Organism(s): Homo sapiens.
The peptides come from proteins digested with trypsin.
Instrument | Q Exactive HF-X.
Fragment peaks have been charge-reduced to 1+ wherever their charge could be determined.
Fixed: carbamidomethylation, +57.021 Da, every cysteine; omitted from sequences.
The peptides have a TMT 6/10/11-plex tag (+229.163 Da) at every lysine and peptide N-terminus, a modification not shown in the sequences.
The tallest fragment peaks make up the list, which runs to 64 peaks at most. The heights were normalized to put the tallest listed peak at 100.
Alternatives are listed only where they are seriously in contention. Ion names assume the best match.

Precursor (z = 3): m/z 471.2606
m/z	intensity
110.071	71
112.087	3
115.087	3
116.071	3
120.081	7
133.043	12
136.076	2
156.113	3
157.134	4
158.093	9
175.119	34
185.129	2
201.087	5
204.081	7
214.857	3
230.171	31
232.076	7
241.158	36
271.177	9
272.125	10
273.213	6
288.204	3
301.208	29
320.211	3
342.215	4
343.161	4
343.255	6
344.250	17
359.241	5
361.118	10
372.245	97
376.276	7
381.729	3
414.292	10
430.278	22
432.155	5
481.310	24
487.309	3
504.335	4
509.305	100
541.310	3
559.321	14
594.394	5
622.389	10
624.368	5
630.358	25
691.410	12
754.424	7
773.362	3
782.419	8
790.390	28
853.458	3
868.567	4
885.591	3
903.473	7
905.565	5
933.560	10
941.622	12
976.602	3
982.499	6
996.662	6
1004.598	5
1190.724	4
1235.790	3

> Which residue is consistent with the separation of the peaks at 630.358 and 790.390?
The residue mass of cysteine (C) with carbamidomethylation is 160.031, which matches the gap of 160.032.

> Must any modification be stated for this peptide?
No, none to report.

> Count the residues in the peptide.
It has 11 residues.

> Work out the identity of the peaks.
175.119 = y1+, 288.204 = y2+, 359.241 = y3+, 430.278 = y4+, 559.321 = y5+, 630.358 = y6+, 790.390 = y7+, 903.473 = y8+, 301.208 = b1+, 372.245 = b2+, 509.305 = b3+, 622.389 = b4+, 782.419 = b5+, 853.458 = b6+, 982.499 = b7+, 158.093 = y1-NH3+, 271.177 = y2-NH3+, 342.215 = y3-NH3+, 541.310 = y5-H2O+, 773.362 = y7-NH3+, 273.213 = a1+, 344.250 = a2+, 481.310 = a3+, 594.394 = a4+, 754.424 = a5+, 157.134 = AL-CO internal, 185.129 = AL internal, 201.087 = AE internal, 204.081 = CA-CO internal, 232.076 = CA internal, 272.125 = AEA internal, 343.161 = AEAA internal, 361.118 = CAE internal, 432.155 = CAEA internal, 110.071 = Imm-H, 112.087 = Imm-R-NH3, 133.043 = Imm-C(cam), 230.171 = cleaved tag

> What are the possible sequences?
AAHLCAEAALR
Probability: 99%

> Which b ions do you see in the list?
b1, b2, b3, b4, b5, b6 and b7.